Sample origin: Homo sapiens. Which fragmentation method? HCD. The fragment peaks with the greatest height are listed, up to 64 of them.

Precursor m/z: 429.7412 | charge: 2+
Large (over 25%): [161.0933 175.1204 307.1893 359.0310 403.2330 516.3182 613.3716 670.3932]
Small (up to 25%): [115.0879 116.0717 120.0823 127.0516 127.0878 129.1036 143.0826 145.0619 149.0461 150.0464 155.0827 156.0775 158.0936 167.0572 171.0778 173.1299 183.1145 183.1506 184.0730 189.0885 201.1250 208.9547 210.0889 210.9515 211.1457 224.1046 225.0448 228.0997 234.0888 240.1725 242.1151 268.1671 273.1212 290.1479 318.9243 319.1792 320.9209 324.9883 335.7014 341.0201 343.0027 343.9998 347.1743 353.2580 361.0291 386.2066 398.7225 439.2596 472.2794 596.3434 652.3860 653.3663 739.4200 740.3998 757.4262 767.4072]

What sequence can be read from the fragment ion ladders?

Precursor at m/z 429.7412 and 2+, hence neutral mass 857.468 Da.

y-ion ladder, read starting at the C-terminus, from H2O plus a proton (19.018):
y1 175.1204: +156.1026 = R
y2 290.1479: +115.0275 = D
y3 403.2330: +113.0851 = L/I
y4 516.3182: +113.0852 = L/I
y5 613.3716: +97.0534 = P
y6 670.3932: +57.0216 = G
y7 757.4262: +87.0330 = S
From the last y ion to the whole peptide (MH+): 101.05 = T

Match: TSGPLLDR, calculated mass 857.461 Da. Note that the steps do not separate L from I.

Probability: 0.99
Fragment annotation: {"175.1204": "y1", "290.1479": "y2", "403.2330": "y3", "516.3182": "y4", "613.3716": "y5", "307.1893": "y5 2+", "670.3932": "y6", "335.7014": "y6 2+", "757.4262": "y7", "189.0885": "b2", "158.0936": "y1-NH3", "273.1212": "y2-NH3", "386.2066": "y3-NH3", "596.3434": "y5-NH3", "652.3860": "y6-H2O", "653.3663": "y6-NH3", "739.4200": "y7-H2O", "740.3998": "y7-NH3", "171.0778": "b2-H2O", "228.0997": "b3-H2O", "161.0933": "a2", "127.0516": "SG-H2O internal", "127.0878": "GP-CO internal", "145.0619": "SG internal", "155.0827": "GP internal", "183.1506": "PL-CO internal", "211.1457": "PL internal", "224.1046": "SGP-H2O internal", "242.1151": "SGP internal", "268.1671": "GPL internal", "439.2596": "PLLD internal"}